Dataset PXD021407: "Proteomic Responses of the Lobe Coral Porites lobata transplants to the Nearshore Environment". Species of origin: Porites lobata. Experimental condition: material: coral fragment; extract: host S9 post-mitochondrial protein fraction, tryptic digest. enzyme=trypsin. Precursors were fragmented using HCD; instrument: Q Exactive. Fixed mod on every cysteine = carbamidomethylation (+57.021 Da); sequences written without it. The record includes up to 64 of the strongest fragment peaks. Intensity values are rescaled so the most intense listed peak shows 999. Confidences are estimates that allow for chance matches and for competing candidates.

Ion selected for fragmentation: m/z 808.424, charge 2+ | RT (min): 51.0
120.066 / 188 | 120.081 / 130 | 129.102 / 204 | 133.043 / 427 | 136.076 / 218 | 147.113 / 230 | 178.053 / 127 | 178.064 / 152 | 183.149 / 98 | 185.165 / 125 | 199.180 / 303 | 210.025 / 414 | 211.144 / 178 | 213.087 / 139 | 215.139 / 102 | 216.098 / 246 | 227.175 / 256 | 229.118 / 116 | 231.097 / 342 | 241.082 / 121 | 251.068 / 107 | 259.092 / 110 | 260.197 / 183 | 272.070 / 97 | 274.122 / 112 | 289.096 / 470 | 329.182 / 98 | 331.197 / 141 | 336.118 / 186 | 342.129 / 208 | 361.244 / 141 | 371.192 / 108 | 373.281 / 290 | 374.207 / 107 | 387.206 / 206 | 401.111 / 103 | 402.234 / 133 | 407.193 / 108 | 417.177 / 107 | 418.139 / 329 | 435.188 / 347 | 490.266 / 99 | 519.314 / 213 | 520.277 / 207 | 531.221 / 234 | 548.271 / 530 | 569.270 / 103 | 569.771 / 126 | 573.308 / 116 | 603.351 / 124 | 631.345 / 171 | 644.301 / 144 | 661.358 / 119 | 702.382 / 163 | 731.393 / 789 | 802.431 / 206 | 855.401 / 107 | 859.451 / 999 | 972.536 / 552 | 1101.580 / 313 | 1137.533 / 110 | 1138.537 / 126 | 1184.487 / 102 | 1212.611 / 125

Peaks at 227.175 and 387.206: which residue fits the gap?
With a residue mass of 160.031, cysteine (C) with carbamidomethylation matches the gap of 160.031.

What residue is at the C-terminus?
Lysine, written K.

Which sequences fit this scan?
ILCQELGAPDSATLK
Conf.: 0.99

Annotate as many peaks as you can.
859.45 y9; 731.39 y7; 972.54 y10; 133.04 imm. C(cam); 418.14 internal CQE; 1101.58 y11; 199.18 a2; 227.18 b2; 531.22 internal LCQE; 147.11 y1; 519.31 y5; 802.43 y8; 387.21 b3; 129.10 y1-H2O; 260.20 y2; 644.30 b5; 361.24 y3; 1212.61 y12-NH3; 371.19 internal QEL

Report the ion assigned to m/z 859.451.
Peak at m/z 859.451, assigned y9: the last 9 residues (GAPDSATLK), charge 1+.

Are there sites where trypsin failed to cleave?
Zero missed sites.